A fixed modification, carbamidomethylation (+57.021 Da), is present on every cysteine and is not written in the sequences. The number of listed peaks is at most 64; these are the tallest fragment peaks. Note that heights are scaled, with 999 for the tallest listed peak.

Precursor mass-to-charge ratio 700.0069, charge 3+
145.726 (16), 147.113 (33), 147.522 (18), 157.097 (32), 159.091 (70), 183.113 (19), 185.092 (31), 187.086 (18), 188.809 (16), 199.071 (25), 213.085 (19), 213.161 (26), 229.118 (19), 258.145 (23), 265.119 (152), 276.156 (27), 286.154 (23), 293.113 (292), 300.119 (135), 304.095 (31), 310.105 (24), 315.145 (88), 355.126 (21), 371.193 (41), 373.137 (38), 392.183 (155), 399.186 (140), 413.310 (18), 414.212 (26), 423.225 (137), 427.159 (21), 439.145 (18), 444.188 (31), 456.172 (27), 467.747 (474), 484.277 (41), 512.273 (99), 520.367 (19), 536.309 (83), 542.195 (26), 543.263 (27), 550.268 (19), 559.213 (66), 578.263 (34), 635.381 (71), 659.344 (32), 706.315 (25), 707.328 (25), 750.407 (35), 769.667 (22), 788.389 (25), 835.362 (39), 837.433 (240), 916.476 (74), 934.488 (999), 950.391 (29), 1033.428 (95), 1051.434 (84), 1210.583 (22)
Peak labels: 147.11 -> y1+, 157.10 -> PS-CO internal, 159.09 -> Imm-W, 185.09 -> PS internal, 213.16 -> VL internal, 229.12 -> EV internal, 258.15 -> y2-H2O+, 265.12 -> a2+, 276.16 -> y2+, 286.15 -> VW internal, 293.11 -> b2+, 300.12 -> PSD internal, 315.15 -> WQ internal, 355.13 -> QED-H2O internal, 373.14 -> QED internal, 392.18 -> b3+, 399.19 -> PSDV internal, 414.21 -> VWQ internal, 423.23 -> y3+, 444.19 -> WQE internal, 467.75 -> y8++, 512.27 -> PSDVL internal, 536.31 -> y4+, 550.27 -> a4+, 559.21 -> WQED internal, 578.26 -> b4+, 635.38 -> y5+, 659.34 -> PSDVLF internal, 706.32 -> b5+, 750.41 -> y6+, 835.36 -> b6+, 837.43 -> y7+, 916.48 -> y8-H2O+, 934.49 -> y8+, 950.39 -> b7+, 1033.43 -> b8-H2O+, 1051.43 -> b8+
What it could be:
- YEVWQEDTLPSDVLFEK (prob. 99%)
Monoisotopic mass: 2096.9943 Da | Explained intensity: 88% | Backbone bonds with an ion: 15 of 16 | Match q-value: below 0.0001 | From protein: Probable 2-ketogluconate reductase (yvcT, O32264) | Position in protein: 26-42 | Species: Bacillus subtilis | Neutral mass: 2096.999 Da | Stretches of unproven order: Y1-E2

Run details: Organisms in this study: Escherichia coli and Bacillus subtilis subsp. subtilis 6051-HGW. Experimental condition: strain: ATCC 6051; material: cells; medium: Bacillus minimal medium with glucose; treatment: glucose-2-13C labeling; dose: 0% 13C2 glucose (natural abundance). The protein sample was treated with trypsin for digestion. The instrument in this experiment was Q Exactive Plus; ions were fragmented by HCD.